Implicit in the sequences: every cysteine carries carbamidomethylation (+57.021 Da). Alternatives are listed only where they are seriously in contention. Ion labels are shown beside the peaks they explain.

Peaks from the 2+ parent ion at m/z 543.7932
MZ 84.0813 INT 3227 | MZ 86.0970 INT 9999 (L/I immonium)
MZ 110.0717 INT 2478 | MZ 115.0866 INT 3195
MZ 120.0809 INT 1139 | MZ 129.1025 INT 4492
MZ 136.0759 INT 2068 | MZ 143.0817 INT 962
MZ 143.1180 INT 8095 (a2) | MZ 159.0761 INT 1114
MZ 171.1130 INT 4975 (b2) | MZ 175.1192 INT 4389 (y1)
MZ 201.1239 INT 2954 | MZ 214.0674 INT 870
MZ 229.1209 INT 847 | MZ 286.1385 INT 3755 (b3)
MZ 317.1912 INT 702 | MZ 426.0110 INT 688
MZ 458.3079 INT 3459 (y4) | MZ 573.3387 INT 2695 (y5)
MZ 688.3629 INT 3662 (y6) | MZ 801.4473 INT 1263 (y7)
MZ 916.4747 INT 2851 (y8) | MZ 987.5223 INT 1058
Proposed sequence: VADIDDALVR (almost certain)
Chemical formula: C46H79N13O17
Theoretical neutral mass: 1085.5717 Da
Precursor error: +0.1 ppm
Matched intensity: 64%
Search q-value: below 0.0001
Measured neutral mass: 1085.572 Da

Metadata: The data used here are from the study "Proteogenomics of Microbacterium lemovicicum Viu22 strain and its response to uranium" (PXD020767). organism=Microbacterium sp. LEw-1055. Experimental condition: strain: Viu22. Digestion was done with trypsin. Spectrometer: Q Exactive HF.